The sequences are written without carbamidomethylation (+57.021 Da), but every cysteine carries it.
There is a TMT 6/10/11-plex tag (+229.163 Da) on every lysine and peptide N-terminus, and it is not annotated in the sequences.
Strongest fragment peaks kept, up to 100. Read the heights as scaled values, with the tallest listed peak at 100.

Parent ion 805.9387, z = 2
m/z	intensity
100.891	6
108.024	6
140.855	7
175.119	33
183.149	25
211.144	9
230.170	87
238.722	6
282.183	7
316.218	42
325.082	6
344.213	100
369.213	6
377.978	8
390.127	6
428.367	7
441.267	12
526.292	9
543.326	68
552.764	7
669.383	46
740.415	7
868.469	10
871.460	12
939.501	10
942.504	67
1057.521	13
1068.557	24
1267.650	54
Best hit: NPLDAGAAEPIASR, secure
Modifications: only the fixed ones
Chemical formula: C66[13C]4H116N19[15N]O23
Precursor mass error: +0.1 ppm
Bond coverage: 9 of 13
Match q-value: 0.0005
Source protein: Citron Rho-interacting kinase (CIT, O14578)
Organism: Homo sapiens
Residues the ladder does not order: G6-A7, P10-S13
Explained peaks:
m/z 175.12: y1
m/z 183.15: int. PL-CO
m/z 211.14: int. PL
m/z 230.17: whole tag
m/z 282.18: int. PIA
m/z 316.22: a1
m/z 344.21: b1
m/z 369.21: int. PIAS
m/z 441.27: b2
m/z 526.29: y5-NH3
m/z 543.33: y5
m/z 669.38: b4
m/z 740.42: b5
m/z 868.47: b7
m/z 871.46: y9
m/z 939.50: b8
m/z 942.50: y10
m/z 1057.52: y11
m/z 1068.56: b9
m/z 1267.65: y13

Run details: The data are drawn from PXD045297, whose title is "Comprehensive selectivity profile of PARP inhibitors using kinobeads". The sample was obtained from Homo sapiens. The sample: material: lysate mix of HEK293, K-562, HepG2 cells and placenta; method: kinobeads pull-down, TMT labelled. The digest was prepared with trypsin.